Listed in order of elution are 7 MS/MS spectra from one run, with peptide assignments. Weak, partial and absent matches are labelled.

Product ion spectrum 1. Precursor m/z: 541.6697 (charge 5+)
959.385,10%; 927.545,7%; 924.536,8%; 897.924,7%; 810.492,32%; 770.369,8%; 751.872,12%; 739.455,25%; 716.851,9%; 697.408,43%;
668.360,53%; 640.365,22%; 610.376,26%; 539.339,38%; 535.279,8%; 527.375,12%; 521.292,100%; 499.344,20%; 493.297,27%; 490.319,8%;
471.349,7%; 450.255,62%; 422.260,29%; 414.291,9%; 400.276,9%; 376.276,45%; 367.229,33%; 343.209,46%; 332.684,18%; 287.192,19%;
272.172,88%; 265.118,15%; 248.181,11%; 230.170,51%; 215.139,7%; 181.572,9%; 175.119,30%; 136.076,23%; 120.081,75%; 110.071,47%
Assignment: [+229.1629]-GYAFIEYEHERDMHSAYK[+229.1629] (prob. 0.99)
Calculated monoisotopic mass: 2703.3157 Da
Precursor error: -1.3 ppm
Assignments: y1 376.276, y2 539.339, y3 610.376, y4 697.408, y10^2 751.872, y12^2 897.924, b1 287.192, b2 450.255, b3 521.292, b4 668.360, a2 422.260, a3 493.297, a4 640.365, imm H 110.071, imm F 120.081, imm Y 136.076, tag ion 230.170

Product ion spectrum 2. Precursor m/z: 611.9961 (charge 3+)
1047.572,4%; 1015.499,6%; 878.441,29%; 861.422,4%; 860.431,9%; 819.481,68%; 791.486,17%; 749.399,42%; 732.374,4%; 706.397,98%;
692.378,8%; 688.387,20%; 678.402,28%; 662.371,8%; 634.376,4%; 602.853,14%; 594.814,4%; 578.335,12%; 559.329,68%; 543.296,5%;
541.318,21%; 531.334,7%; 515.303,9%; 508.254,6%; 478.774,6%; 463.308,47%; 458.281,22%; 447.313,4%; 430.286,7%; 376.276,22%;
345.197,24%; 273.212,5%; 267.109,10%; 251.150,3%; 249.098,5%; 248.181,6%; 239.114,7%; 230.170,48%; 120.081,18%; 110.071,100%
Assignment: [+229.1629]-DLTFLHEGNDSK[+229.1629] (prob. 0.99)
Calculated monoisotopic mass: 1832.9674 Da
Precursor error: -0.5 ppm
Assignments: y1 376.276, y2 463.308, y3 578.335, y4 692.378, y5 749.399, y6 878.441, y7 1015.499, y7^2 508.254, b1 345.197, b2 458.281, b3 559.329, b4 706.397, b5 819.481, b6^2 478.774, b7^2 543.296, y5-17 732.374, y6-18 860.431, y6-17 861.422, b3-18 541.318, b4-18 688.387, a2 430.286, a3 531.334, a4 678.402, a5 791.486, HE-28 internal 239.114, HE-18 internal 249.098, LH internal 251.150, HE internal 267.109, imm H 110.071, imm F 120.081, tag ion 230.170

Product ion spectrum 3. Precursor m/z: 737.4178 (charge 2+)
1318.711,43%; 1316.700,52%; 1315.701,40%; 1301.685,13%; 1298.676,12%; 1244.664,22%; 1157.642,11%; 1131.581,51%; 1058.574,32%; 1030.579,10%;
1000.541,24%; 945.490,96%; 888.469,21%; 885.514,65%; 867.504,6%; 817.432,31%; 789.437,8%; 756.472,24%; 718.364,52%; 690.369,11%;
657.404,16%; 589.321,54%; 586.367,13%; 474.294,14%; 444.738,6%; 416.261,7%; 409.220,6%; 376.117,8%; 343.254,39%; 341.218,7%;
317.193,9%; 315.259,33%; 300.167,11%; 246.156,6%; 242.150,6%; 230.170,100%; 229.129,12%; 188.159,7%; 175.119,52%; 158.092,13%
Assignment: [+229.1629]-LMDEVAGIVAAR (prob. 0.99)
Calculated monoisotopic mass: 1472.8224 Da
Precursor error: -0.9 ppm
Assignments: y1 175.119, y2 246.156, y3 317.193, y4 416.261, y6 586.367, y7 657.404, y8 756.472, y9 885.514, y10 1000.541, y11 1131.581, b1 343.254, b2 474.294, b3 589.321, b4 718.364, b5 817.432, b6 888.469, b7 945.490, b8 1058.574, b9 1157.642, y1-17 158.092, y2-17 229.129, y3-17 300.167, y9-18 867.504, a1 315.259, a4 690.369, a5 789.437, a8 1030.579, AGI internal 242.150, VAGI internal 341.218, MDE internal 376.117, tag ion 230.170

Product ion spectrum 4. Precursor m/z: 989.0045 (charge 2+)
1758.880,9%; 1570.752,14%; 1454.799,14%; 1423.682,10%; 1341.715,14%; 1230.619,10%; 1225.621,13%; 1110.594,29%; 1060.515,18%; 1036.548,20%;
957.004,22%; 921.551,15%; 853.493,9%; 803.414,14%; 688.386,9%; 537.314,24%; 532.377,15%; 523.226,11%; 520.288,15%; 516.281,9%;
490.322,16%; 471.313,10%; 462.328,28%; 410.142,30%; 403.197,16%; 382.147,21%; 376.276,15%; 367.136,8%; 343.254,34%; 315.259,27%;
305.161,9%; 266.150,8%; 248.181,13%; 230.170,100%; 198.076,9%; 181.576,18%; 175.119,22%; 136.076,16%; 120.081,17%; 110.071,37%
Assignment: [+229.1629]-LFM[+15.9949]DDQEVAVVYFR (prob. 0.90)
Calculated monoisotopic mass: 1975.9916 Da
Precursor error: +1.4 ppm
Assignments: y1 175.119, y7 853.493, y9 1110.594, y10 1225.621, b1 343.254, b2 490.322, y2-17 305.161, y12-64 1423.682, y13-64 1570.752, b4-64 688.386, b5-64 803.414, b7-64 1060.515, b9-64 1230.619, a1 315.259, a2 462.328, parent-64^2 957.004, imm F 120.081, imm Y 136.076, tag ion 230.170

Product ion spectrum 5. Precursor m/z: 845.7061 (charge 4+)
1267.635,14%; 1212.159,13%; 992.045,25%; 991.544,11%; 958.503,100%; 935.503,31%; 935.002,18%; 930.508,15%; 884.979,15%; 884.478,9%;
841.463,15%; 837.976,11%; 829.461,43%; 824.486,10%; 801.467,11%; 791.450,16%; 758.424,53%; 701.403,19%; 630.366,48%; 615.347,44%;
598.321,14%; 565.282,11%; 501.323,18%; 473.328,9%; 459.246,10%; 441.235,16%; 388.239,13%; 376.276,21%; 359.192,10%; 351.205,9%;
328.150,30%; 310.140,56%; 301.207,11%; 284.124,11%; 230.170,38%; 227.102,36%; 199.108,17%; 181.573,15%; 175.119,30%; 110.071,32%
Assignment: [+229.1629]-ASLEAGAEPETIITSGLISPEGLAIDHFRR (prob. 0.90)
Calculated monoisotopic mass: 3378.7986 Da
Precursor error: -1.0 ppm
Assignments: y1 175.119, y4 615.347, y16^2 884.478, y17^2 935.002, y18^2 991.544, b1 301.207, b2 388.239, b3 501.323, b4 630.366, b5 701.403, b6 758.424, b7 829.461, b8 958.503, y4-17 598.321, b11-18 1267.635, a3 473.328, a7 801.467, a8 930.508, EP-28 internal 199.108, EP internal 227.102, PEG internal 284.124, PET-18 internal 310.140, PET internal 328.150, ITSG internal 359.192, HFR internal 441.235, imm H 110.071, tag ion 230.170, y16^2 M+1 884.979, y17^2 M+1 935.503, y18^2 M+1 992.045

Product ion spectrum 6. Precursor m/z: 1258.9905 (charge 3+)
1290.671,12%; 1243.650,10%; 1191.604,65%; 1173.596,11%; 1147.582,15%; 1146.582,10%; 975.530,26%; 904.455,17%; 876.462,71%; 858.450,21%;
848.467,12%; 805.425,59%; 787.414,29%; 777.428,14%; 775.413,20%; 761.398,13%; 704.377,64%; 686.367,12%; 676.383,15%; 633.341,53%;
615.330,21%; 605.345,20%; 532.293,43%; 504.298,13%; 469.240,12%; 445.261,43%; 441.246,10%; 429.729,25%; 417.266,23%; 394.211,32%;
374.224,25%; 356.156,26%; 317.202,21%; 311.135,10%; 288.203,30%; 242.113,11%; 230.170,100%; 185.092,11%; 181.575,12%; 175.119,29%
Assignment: [+229.1629]-SGASTATAVTDVPSGNLAGAGEAGK[+229.1629]LEEVMQELR (prob. 0.90)
Calculated monoisotopic mass: 3773.9511 Da
Precursor error: -0.4 ppm
Assignments: y1 175.119, y2 288.203, y6 775.413, y7 904.455, y9 1146.582, b1 317.202, b2 374.224, b3 445.261, b4 532.293, b5 633.341, b6 704.377, b7 805.425, b8 876.462, b9 975.530, b11 1191.604, b12 1290.671, b5-18 615.330, b6-18 686.367, b7-18 787.414, b8-18 858.450, b11-18 1173.596, a3 417.266, a4 504.298, a5 605.345, a6 676.383, a7 777.428, a8 848.467, PS internal 185.092, PSG internal 242.113, PSGN internal 356.156, PSGNL internal 469.240, tag ion 230.170

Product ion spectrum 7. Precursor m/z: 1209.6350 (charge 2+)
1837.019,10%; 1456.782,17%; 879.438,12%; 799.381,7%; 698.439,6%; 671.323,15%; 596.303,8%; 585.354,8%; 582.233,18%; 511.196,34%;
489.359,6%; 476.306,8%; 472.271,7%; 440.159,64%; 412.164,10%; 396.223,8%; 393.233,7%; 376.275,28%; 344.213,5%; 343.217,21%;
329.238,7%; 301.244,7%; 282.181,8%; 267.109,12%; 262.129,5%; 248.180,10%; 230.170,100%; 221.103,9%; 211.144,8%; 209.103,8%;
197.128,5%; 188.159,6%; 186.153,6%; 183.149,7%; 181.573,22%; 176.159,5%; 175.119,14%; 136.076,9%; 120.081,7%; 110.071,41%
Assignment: [+42.0106]-MEHAAPLAVPLGQAEVFQALQR (prob. 0.60)
Assignments: y1 175.119, y13 1456.782, y17 1837.019, b3 440.159, b4 511.196, b5 582.233, a3 412.164, APL internal 282.181, PLGQ internal 396.223, PLGQAE internal 596.303, imm H 110.071, imm F 120.081

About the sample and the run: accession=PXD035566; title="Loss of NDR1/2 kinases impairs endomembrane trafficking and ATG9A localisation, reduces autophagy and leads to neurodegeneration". organism=Mus musculus. The sample: strain: C57BL/6J background; material: hippocampus; time: postnatal day 20; extract: total proteome (phospho-enrichment flow-through), high-pH reversed-phase fraction; tmt mix: 5 control and 5 Ndr1/2 double knockout hippocampi; fraction: high-pH fraction 4. Enzymatic digestion was performed using trypsin. The fragmentation method was HCD, and the measurements were made on Orbitrap Eclipse.